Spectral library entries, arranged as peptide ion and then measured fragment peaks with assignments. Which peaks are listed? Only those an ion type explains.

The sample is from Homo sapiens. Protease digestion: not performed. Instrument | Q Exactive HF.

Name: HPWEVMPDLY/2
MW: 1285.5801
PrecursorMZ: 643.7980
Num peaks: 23
104.054 6 immonium M
110.072 3 immonium H
136.076 34 immonium Y
159.092 4 immonium W
182.082 48 y1
213.087 61 internal-PD
235.120 35 b2
284.140 3 internal-PW
295.165 19 y2
326.171 27 internal-PDL
344.127 4 internal-MPD
403.188 22 b3-H2O
413.182 7 internal-PWE
415.197 6 internal-WEV
507.244 13 y4
512.251 6 internal-PWEV
631.299 6 b5-H2O
649.311 27 b5
762.343 43 b6-H2O
780.351 71 b6
974.419 100 b8-H2O
992.430 56 b8
1105.518 5 b9
Assignment confidence: 0.99

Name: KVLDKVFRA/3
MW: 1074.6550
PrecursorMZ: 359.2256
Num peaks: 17
84.082 100 immonium K-NH3
86.097 67 immonium L/I
101.108 2 a1
120.081 7 immonium F
210.160 2 b2-H2O
211.144 9 b2-NH3
246.157 2 y2
302.184 3 y5-NH3 2+
368.210 3 y6 2+
393.225 51 y3
439.255 3 b4-NH3
456.282 3 b4
492.294 32 y4
620.391 12 y5
735.417 17 y6
848.498 13 y7
947.567 15 y8
Assignment confidence: 0.99

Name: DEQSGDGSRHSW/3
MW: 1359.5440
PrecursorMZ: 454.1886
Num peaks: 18
101.072 16 immonium Q
102.056 18 immonium E
110.072 11 immonium H
145.061 6 internal-SG
159.092 42 immonium W
198.088 4 internal-QS-H2O
205.098 20 y1
216.099 4 internal-QS
217.082 74 a2
245.077 25 b2
292.130 19 y2
373.137 4 b3
549.740 17 y10-H2O 2+
729.344 58 y6
901.394 52 y8
970.415 11 y9-H2O
988.421 80 y9
1099.459 100 y10-NH3
Assignment confidence: 0.99

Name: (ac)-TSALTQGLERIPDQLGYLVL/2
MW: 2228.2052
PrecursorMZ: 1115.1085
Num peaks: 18
284.123 4 b3-H2O
302.135 11 b3
334.177 8 internal-LGY
341.146 9 internal-PDQ
415.219 6 b4
454.229 3 internal-IPDQ
511.252 6 internal-PDQLG
516.268 6 b5
674.314 8 internal-PDQLGY
701.346 9 b7
1099.572 16 b10
1184.666 11 a11
1212.659 100 b11
1424.727 3 b13
1425.741 6 b13 M+1
1552.788 9 b14
1665.867 11 b15
1885.967 6 b17
Assignment confidence: 0.99

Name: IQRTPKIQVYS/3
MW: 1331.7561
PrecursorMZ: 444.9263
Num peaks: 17
101.072 4 immonium Q
106.050 27 y1
136.076 100 immonium Y
242.151 9 b2
251.103 3 y2-H2O
269.113 8 y2
398.252 4 b3
474.294 2 b8-H2O 2+
474.788 5 b8-NH3 2+
499.298 7 b4
724.448 11 b6
819.521 20 b7-H2O
837.528 7 b7
937.595 5 a8
965.591 24 b8
1036.666 47 a9
1064.662 14 b9
Assignment confidence: 0.99